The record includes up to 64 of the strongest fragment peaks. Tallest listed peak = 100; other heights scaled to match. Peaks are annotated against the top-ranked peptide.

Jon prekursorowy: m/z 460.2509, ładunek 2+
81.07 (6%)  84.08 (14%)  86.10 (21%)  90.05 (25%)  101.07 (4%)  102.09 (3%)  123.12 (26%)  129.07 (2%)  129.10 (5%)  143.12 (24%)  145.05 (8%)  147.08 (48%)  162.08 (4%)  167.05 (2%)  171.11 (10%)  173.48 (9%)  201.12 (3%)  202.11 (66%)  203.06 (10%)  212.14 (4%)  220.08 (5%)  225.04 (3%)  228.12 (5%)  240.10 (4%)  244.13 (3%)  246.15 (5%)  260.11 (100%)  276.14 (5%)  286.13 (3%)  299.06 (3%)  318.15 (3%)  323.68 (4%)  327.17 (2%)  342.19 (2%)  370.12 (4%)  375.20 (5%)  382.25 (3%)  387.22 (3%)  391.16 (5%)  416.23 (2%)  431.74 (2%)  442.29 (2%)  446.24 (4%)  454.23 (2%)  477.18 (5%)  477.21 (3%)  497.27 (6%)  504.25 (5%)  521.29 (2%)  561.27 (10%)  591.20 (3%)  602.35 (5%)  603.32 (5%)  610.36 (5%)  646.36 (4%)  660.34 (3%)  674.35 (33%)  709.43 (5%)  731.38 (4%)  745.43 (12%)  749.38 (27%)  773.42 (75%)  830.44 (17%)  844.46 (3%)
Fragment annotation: immonium K-NH3 = 84.08; immonium L/I = 86.10; y1 = 90.05; y2-H2O = 129.07; a2 = 143.12; y2 = 147.08; b2 = 171.11; internal-KD = 244.13; y3 = 246.15; internal-M[+15.9949]K = 276.14; b3 = 318.15; y7^2+ = 375.20; b7^2+ = 387.22; internal-M[+15.9949]KD = 391.16; y8^2+ = 431.74; b4 = 446.24; b5-CH4SO = 497.27; internal-LM[+15.9949]KD = 504.25; b5 = 561.27; y6 = 602.35; b6-CH4SO = 610.36; a6 = 646.36; b6 = 674.35; b7-CH4SO = 709.43; y7-H2O = 731.38; a7 = 745.43; y7 = 749.38; b7 = 773.42; b8 = 830.44; y8-H2O = 844.46
Match: GLM[+15.9949]KDIVGA
Reliability: secure, 99%
Lower-ranked matches: n/a
Theoretical neutral mass: 918.4845 Da
Precursor mass error: +3.0 ppm
Intensity explained: 56%
Bond coverage: 8 of 8
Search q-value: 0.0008

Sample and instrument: Taxonomy: Homo sapiens. Sample conditions: run type: fraction series; strain: SK-N-MC expressing HLA-A*02:01; material: cells; health: Ewing sarcoma; treatment: untreated; extract: HLA class I peptides (bb7.2 immunoprecipitation); fraction: 2. Digestion enzyme: none used. Analysis was carried out on Orbitrap Fusion.